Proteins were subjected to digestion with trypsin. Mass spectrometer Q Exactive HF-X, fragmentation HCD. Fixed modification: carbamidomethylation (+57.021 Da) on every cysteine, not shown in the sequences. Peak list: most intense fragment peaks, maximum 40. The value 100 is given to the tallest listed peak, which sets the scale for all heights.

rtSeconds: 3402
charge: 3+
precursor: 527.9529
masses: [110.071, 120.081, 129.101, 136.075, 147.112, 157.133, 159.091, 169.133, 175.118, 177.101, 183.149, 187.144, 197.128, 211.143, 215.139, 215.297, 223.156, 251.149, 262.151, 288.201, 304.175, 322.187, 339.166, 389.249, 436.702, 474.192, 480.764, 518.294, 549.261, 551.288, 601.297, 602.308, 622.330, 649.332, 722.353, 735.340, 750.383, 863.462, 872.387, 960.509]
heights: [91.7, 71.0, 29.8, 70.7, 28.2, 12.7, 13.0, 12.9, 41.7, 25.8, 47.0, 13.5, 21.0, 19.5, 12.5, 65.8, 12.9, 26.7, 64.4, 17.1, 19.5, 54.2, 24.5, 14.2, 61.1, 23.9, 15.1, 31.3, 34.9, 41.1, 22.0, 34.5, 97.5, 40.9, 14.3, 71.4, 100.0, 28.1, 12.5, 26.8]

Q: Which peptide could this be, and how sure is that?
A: {"HLATGAAPITMETLR": "very high, 99%"}

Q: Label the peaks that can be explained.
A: 750.383 is y6, 622.330 is b7, 110.071 is immonium H, 322.187 is b3, 183.149 is int PI-CO, 175.118 is y1, 551.288 is b6, 649.332 is y5, 518.294 is y4, 863.462 is y7, 960.509 is y8, 251.149 is b2, 197.128 is int IT-H2O, 211.143 is int PI, 304.175 is b3-H2O, 288.201 is y2, 480.764 is y8(2+), 389.249 is y3, 187.144 is int IT-CO, 223.156 is a2, 215.139 is int IT

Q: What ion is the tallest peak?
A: m/z 750.383 = y6; the last 6 residues (TMETLR), charge 1+.

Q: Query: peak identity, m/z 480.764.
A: Ion: y8(2+). m/z: 480.764. Corresponds to the last 8 residues (PITMETLR), charge 2+.

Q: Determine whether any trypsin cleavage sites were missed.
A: There are none.